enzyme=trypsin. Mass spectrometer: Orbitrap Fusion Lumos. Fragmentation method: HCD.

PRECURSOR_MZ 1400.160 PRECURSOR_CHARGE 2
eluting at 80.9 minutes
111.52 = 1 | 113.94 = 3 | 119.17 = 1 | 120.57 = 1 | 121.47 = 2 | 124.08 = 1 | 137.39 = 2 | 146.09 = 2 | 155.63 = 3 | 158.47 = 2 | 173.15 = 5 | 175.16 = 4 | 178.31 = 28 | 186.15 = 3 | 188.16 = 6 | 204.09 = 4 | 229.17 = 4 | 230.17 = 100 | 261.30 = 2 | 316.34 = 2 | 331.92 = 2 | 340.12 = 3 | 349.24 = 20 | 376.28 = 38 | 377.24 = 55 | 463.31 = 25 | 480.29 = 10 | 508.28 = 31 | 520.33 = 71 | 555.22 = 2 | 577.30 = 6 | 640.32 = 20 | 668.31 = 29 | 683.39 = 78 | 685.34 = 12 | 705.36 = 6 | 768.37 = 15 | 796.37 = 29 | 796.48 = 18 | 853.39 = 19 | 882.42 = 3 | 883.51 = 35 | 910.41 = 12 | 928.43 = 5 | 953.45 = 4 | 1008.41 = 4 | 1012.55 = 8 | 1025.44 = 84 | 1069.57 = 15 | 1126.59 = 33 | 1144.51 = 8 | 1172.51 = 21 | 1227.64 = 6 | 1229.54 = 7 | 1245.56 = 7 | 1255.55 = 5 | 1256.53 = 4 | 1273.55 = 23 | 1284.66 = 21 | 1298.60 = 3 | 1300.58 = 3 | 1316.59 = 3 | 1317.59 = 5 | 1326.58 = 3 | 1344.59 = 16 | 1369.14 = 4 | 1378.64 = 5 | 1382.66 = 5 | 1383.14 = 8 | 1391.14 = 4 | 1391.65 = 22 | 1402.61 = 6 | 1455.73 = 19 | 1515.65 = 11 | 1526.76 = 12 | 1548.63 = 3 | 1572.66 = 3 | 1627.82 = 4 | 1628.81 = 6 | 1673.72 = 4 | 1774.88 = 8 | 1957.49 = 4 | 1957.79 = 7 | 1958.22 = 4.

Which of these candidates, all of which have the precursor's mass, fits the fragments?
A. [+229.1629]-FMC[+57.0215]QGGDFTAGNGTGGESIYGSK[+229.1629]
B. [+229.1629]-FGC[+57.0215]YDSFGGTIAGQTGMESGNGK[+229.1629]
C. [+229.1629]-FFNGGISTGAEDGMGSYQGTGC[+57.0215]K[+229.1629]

It is A, [+229.1629]-FMC[+57.0215]QGGDFTAGNGTGGESIYGSK[+229.1629].

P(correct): 99%
Identified fragments: 230.17 = cleaved tag | 349.24 = a1 | 376.28 = y1 | 377.24 = b1 | 463.31 = y2 | 480.29 = a2 | 508.28 = b2 | 520.33 = y3 | 640.32 = a3 | 668.31 = b3 | 683.39 = y4 | 768.37 = a4 | 796.37 = b4 | 796.48 = y5 | 853.39 = b5 | 883.51 = y6 | 910.41 = b6 | 1008.41 = b7-NH3 | 1012.55 = y7 | 1025.44 = b7 | 1069.57 = y8 | 1126.59 = y9 | 1144.51 = a8 | 1172.51 = b8 | 1227.64 = y10 | 1245.56 = a9 | 1255.55 = b9-H2O | 1256.53 = b9-NH3 | 1273.55 = b9 | 1284.66 = y11 | 1326.58 = b10-H2O | 1344.59 = b10 | 1391.14 = p-H2O^2+ | 1391.65 = p-NH3^2+ | 1455.73 = y13 | 1515.65 = b12 | 1526.76 = y14 | 1627.82 = y15 | 1628.81 = y15 isotope | 1673.72 = b14 | 1774.88 = y16